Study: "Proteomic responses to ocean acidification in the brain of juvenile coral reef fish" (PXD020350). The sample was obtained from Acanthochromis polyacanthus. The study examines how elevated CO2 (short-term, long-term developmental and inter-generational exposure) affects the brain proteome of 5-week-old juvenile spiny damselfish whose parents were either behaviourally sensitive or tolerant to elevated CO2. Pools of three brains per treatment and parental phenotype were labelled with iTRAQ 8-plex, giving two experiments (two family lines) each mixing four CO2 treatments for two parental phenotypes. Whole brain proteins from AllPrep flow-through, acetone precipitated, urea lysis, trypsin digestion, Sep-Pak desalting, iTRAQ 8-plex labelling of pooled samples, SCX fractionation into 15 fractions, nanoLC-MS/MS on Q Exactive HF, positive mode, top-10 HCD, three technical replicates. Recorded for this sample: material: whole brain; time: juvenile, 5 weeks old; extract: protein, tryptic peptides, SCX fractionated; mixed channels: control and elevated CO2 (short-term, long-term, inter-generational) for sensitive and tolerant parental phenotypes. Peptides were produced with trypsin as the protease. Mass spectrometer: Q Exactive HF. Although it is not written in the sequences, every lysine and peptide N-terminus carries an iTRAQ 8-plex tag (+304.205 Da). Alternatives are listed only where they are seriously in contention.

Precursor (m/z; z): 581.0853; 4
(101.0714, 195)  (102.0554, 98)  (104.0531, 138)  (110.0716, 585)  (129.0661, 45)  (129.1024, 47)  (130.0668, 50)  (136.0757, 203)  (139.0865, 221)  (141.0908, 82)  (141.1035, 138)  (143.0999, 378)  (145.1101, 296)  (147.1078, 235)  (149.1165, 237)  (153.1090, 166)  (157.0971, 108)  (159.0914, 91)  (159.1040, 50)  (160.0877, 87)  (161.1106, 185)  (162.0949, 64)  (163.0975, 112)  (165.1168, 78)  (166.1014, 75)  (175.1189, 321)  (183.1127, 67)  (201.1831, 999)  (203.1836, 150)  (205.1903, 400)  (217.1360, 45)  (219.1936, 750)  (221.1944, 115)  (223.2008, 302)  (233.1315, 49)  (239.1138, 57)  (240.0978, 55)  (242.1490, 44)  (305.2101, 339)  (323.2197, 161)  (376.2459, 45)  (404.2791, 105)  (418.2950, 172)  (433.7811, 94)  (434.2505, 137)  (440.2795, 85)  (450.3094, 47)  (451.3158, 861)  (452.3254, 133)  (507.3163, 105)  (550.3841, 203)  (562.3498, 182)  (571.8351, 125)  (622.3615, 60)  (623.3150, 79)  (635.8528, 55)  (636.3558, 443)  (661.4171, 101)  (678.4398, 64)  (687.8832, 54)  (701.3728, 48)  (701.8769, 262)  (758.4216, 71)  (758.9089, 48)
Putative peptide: EKFEEMIQQVK (prob. 99%)
Molecular formula: C83[13C]21H173N24[15N]3O29S; Mass error: -4.6 ppm; Bond coverage: 10 of 10; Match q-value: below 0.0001; Neutral mass: 2320.312 Da
Assigned peaks: [(451.3158, "y1"), (550.3841, "y2"), (678.4398, "y3"), (434.2505, "b1"), (433.7811, "b2^2"), (507.3163, "b3^2"), (571.8351, "b4^2"), (636.3558, "b5^2"), (701.8769, "b6^2"), (758.4216, "b7^2"), (661.4171, "y3-17"), (101.0714, "immonium Q"), (102.0554, "immonium E"), (104.0531, "immonium M"), (305.2101, "whole tag")]